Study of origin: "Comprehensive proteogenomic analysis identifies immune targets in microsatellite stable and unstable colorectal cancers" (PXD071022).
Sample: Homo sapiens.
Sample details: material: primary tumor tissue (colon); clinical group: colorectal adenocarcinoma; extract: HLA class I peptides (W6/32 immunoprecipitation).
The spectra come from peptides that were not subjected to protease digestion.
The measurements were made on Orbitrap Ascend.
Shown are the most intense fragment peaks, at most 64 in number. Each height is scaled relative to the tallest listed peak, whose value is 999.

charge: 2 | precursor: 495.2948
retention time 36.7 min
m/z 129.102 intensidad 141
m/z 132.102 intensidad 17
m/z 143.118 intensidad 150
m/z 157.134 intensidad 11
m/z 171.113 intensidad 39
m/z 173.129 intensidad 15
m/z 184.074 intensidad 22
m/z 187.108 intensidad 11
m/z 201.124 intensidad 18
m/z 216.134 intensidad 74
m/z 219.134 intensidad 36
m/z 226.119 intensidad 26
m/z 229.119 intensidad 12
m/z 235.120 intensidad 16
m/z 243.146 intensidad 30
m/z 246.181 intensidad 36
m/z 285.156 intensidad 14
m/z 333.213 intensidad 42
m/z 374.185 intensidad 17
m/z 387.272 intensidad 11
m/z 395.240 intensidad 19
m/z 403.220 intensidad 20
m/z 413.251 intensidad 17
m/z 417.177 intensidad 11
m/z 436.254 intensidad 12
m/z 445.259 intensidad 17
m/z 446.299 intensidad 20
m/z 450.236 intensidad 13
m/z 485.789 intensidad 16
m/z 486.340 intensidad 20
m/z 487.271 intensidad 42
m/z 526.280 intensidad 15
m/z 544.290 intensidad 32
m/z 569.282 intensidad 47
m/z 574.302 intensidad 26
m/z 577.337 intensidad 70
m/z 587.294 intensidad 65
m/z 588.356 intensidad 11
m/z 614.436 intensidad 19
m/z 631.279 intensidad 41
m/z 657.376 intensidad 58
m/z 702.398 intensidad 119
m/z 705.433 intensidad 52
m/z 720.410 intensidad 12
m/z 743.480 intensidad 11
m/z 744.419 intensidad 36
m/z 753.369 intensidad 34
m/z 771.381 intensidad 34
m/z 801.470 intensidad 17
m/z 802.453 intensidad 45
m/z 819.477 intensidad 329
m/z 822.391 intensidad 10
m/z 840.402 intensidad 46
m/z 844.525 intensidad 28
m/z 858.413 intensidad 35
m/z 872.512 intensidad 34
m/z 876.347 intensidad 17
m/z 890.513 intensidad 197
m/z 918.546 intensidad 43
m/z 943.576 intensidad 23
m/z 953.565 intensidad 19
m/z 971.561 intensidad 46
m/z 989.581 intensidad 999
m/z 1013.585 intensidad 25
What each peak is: 246.181 -> y2 +KV, 333.213 -> y3 +S, 446.299 -> y4 +I, 577.337 -> y5 +M, 705.433 -> y6 +K, 819.477 -> y7 +N, 918.546 -> y8 +V, 171.113 -> b2 +AV, 285.156 -> b3 +N, 413.251 -> b4 +K, 544.290 -> b5 +M, 657.376 -> b6 +I, 801.470 -> y7-H2O, 802.453 -> y7-NH3, 395.240 -> b4-H2O, 526.280 -> b5-H2O, 143.118 -> a2, 989.581 -> prec, 374.185 -> int(NKM), 487.271 -> int(NKMI)
Best candidate: AVNKMISKV
Match probability: 0.99
Other possibilities: none in contention
Mods: none
Molecular formula: C43H80N12O12S
Theoretical neutral mass: 988.5739 Da
Error: +1.1 ppm
Cleavages seen: 7 of 8
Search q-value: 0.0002
Protein match: Coatomer subunit gamma-1 (COPG1, Q9Y678)
Residues: 210-218
Protein's organism: Homo sapiens
Measured neutral mass: 988.575 Da